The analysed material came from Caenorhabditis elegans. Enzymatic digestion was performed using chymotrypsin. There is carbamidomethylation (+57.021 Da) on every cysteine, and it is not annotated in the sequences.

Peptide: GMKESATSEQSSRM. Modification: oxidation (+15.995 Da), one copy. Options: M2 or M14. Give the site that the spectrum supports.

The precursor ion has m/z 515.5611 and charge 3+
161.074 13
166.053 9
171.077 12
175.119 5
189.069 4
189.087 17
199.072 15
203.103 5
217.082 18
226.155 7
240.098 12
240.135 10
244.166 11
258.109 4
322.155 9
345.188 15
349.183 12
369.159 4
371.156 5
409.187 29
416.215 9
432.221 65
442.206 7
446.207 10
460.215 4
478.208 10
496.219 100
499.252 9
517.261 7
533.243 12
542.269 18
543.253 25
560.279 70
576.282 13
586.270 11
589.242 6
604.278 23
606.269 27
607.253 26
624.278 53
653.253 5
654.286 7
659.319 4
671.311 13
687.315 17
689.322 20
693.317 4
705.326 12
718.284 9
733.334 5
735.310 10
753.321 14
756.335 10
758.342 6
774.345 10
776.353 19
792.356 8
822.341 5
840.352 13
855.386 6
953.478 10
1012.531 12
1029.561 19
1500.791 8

Site assignment: M14 (GMKESATSEQSSRM[Oxidation]). ion(s): y3 at 409.187, y4 at 496.219 and y5 at 624.278 | fits: M14 | does not fit: M2.

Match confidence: 0.99
Peaks accounted for:
- y4, 496.22
- y5-64, 560.28
- y4-64, 432.22
- y5, 624.28
- y3, 409.19
- y5-18, 606.27
- y5-17, 607.25
- b6, 604.28
- y6-64, 689.32
- y7-64, 776.35
- int ES, 217.08
- b7-18, 687.32
- int TS, 189.09
- int ES-18, 199.07
- y3-64, 345.19
- y6, 753.32
- a2, 161.07
- y7, 840.35
- a6, 576.28
- b5, 533.24
- int TS-18, 171.08
- b7, 705.33
- y4-17(2+), 240.10
- b6-18, 586.27
- b4, 446.21
- y6-18, 735.31
- b8-18, 774.35
- y4-18, 478.21
- y2, 322.16
- int KESA, 416.22
- y1, 166.05
- b8, 792.36
- y7-18, 822.34
- int EQ, 258.11
- b2, 189.07